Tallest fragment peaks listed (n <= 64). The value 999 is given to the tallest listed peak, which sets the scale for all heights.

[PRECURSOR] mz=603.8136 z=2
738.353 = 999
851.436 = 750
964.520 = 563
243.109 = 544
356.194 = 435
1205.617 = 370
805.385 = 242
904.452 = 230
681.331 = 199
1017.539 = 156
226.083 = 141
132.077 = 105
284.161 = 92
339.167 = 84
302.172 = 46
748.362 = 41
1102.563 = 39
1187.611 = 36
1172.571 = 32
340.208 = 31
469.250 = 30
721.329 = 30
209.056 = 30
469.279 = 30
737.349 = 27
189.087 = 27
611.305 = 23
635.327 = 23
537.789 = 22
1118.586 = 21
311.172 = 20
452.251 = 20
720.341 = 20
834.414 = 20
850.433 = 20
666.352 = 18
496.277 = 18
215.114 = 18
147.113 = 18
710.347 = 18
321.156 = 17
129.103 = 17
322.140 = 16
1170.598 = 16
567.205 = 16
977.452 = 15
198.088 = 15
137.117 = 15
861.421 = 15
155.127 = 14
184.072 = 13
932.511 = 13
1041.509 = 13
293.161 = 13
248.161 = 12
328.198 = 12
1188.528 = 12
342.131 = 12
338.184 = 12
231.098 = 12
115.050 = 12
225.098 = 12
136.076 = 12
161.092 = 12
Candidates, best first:
1. NQLLGPDENAK(+8)	99%
Modified residues: a heavy SILAC label on K11
Monoisotopic mass: 1205.6132 Da
Error: -0.4 ppm
Bond coverage: 7 of 10
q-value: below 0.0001
From protein: Tyrosine-protein phosphatase non-receptor type 6 (PTPN6, P29350)
Protein positions: 309-319
Precursor neutral mass: 1205.613 Da
Residues the ladder does not order: N1-Q2, P6-D7, N9-A10
Explained peaks: 155.127: y1, 340.208: y3, 469.250: y4, 681.331: y6, 738.353: y7, 851.436: y8, 964.520: y9, 243.109: b2, 356.194: b3, 469.279: b4, 137.117: y1-18, 720.341: y7-18, 721.329: y7-17, 834.414: y8-17, 537.789: y10-18^2, 225.098: b2-18, 226.083: b2-17, 338.184: b3-18, 339.167: b3-17, 452.251: b4-17, 215.114: a2, 328.198: a3, 342.131: internal PDE

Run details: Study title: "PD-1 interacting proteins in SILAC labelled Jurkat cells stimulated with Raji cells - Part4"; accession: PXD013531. The analysed material came from Homo sapiens. Experimental condition: strain: Jurkat T cells with heavy-labelled Raji B cells; material: PD-1-OST affinity-purified complexes from cell lysate; extract: Strep-Tactin affinity purification. Proteins were proteolysed with trypsin. Tandem mass spectra were obtained on Orbitrap Fusion Lumos. Fragments with a clear isotope pattern were recalculated as singly charged ions.